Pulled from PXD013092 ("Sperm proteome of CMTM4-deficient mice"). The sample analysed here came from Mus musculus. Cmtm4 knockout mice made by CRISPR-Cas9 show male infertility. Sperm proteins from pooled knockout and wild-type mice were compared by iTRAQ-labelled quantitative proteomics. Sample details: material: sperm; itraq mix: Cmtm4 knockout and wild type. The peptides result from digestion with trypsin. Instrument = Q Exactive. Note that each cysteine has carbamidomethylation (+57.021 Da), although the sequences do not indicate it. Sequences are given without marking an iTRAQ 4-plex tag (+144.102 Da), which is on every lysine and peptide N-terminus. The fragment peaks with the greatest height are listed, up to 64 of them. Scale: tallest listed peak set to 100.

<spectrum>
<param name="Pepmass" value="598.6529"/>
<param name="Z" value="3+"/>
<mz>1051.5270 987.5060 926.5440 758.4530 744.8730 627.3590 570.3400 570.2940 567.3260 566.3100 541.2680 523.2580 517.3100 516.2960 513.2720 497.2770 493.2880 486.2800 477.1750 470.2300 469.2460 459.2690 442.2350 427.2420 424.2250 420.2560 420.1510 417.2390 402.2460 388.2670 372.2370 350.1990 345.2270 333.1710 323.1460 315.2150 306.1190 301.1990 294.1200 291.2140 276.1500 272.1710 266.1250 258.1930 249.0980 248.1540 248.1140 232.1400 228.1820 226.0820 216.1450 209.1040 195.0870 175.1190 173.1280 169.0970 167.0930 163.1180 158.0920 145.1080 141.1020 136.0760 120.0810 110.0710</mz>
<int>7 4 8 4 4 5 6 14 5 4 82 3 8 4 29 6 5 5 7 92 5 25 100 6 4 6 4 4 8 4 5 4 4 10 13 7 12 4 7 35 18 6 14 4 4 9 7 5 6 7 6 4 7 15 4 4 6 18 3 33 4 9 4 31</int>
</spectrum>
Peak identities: 110.0710 imm. H, 145.1080 whole tag, 158.0920 y1-NH3+, 175.1190 y1+, 517.3100 y5+, 758.4530 y7+, 926.5440 y9+
Rank 1: GHNTGEQPAQLGLATR 65%
Precursor neutral mass: 1792.937 Da